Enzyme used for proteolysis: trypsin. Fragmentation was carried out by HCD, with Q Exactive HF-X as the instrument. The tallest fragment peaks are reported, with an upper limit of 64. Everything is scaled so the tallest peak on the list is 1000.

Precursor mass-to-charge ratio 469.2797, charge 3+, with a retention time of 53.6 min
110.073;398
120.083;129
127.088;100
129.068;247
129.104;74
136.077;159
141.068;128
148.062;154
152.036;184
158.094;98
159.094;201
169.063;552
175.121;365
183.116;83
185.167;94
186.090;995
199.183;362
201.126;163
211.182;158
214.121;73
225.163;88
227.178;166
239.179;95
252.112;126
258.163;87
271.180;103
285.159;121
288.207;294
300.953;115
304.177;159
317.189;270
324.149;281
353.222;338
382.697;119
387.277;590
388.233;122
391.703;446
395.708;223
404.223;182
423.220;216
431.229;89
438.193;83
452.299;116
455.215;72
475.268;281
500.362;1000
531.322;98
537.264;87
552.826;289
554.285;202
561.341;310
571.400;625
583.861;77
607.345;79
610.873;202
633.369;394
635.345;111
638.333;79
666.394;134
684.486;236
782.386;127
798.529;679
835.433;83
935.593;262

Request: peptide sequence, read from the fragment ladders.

Precursor m/z 469.2797 at 3+ works out to 1404.817 Da neutral mass.

Series: y; read from: C-terminus; start: water plus a proton (19.018):
y1 175.121: +156.103 = R
y2 288.207: +113.086 = L/I
y3 387.277: +99.070 = V
y4 500.362: +113.085 = L/I
y5 571.400: +71.038 = A
y6 684.486: +113.086 = L/I
y7 798.529: +114.043 = N
y8 935.593: +137.064 = H
How far from the last y ion to MH+? 470.23 = a gap, not read here

b ions: N-terminus first, starting mass one proton (1.007):
b2 186.090: +185.083 = a mass that would fit A + N, or G + Q
b3 285.159: +99.069 = V
b(n) 835.433: +550.274 = a gap, not read here

From b 285.159, y 935.593 and the neutral mass: 186.08 = W

From these steps alone: <gap 185.083>VWHNLALVLR. L stands for leucine or isoleucine, which have the same mass.

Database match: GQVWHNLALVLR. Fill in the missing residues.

185.083 = GQ (calculated 185.080)
Whole peptide: calculated 1404.799 Da, measured 1404.817.

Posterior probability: 0.99
Ion assignments: y1 +R 175.121; y2 +L 288.207; y3 +V 387.277; y4 +L 500.362; y5 +A 571.400; y6 +L 684.486; y7 +N 798.529; y8 +H 935.593; y9++ +W 561.341; y10++ +V 610.873; b2 +GQ 186.090; b3 +V 285.159; b7 835.433; y2-NH3 271.180; y9-NH3++ 552.826; y11-NH3++ 666.394; b2-NH3 169.063; a2 158.094; int. HN 252.112; int. WH 324.149; int. VWH 423.220; int. WHN 438.193; int. VWHN 537.264; immonium H 110.073; immonium W 159.094